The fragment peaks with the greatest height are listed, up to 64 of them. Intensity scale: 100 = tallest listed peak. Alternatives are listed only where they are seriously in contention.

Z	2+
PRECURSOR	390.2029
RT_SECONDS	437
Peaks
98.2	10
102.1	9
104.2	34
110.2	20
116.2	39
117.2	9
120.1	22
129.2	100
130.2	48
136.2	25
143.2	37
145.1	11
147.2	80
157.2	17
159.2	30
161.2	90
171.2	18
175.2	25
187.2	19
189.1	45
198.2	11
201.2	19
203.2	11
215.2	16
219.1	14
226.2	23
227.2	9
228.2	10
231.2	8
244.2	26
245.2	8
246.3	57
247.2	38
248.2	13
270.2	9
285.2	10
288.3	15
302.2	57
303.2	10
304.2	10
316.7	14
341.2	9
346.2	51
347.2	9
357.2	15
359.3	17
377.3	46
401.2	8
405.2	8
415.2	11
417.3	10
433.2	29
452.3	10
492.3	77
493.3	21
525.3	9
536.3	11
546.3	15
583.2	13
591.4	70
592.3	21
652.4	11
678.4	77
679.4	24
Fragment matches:
- 129.2: y1-H2O
- 161.2: a2
- 147.2: y1
- 678.4: y6
- 492.3: y4
- 591.4: y5
- 246.3: y2
- 377.3: y3
- 189.1: b2
- 104.2: Imm-M
- 679.4: y6+i
- 592.3: y5+i
- 493.3: y4+i
- 171.2: b2-H2O
- 359.3: y3-H2O
- 288.3: b3
- 228.2: y2-H2O
- 270.2: b3-H2O
Call: TSVDMVK
Reliability: 99%
Modifications: none
Elemental formula: C32H58N8O12S
Calculated monoisotopic mass: 778.3895 Da
Matched intensity: 49%
Organism: Nitrosopumilus maritimus

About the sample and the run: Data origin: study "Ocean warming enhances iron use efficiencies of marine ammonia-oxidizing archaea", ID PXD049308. The sample was obtained from Nitrosopumilus maritimus SCM1. Conditions of this sample: strain: SCM1; material: whole cells; medium: trace metal clean medium with 1 mM ammonia. Proteolytic enzyme: trypsin. Instrument: Orbitrap Fusion. Fragment m/z values are accurate only to about 0.5.